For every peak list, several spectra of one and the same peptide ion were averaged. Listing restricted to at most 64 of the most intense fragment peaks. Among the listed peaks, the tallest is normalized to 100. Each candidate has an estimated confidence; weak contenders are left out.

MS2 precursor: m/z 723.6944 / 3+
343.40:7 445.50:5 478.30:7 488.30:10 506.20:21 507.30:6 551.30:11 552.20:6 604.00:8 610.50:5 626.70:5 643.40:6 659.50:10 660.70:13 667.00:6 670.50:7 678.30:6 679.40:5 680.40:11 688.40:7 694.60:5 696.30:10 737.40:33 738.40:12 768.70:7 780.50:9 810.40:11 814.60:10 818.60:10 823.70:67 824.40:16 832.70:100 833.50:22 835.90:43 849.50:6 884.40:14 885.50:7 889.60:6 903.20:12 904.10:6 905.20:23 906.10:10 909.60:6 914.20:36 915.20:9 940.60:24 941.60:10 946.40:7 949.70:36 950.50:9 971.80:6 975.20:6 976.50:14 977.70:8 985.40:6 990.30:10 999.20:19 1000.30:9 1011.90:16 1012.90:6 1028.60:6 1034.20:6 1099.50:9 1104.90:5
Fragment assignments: 551.30 y4 | 680.40 y5 | 737.40 y6 | 884.40 y7 | 985.40 y8 | 1099.50 y9 | 832.70 y15²⁺ | 914.20 y16²⁺ | 949.70 y17²⁺ | 999.20 y18²⁺ | 506.20 b5 | 643.40 b13²⁺ | 810.40 b16²⁺ | 903.20 b17²⁺ | 976.50 b18²⁺ | 1011.90 b19²⁺ | 940.60 y17-H2O²⁺ | 488.30 b5-H2O | 507.30 b5 isotope | 738.40 y6 isotope | 885.50 y7 isotope
Best match: TAVAYPPASLVNTFGEWM[Oxidation]AK
Conf.: confident, 99%
PTMs: oxidation on M18 | Chemical formula: C100H149N23O29S | Monoisotopic mass: 2168.0612 Da | Order not fixed by the main ion series: T1-A2, P6-V11

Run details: The origin of the sample is Escherichia coli. Fragmentation method: CID. Low-resolution MS/MS; allow 0.5 m/z on fragment masses.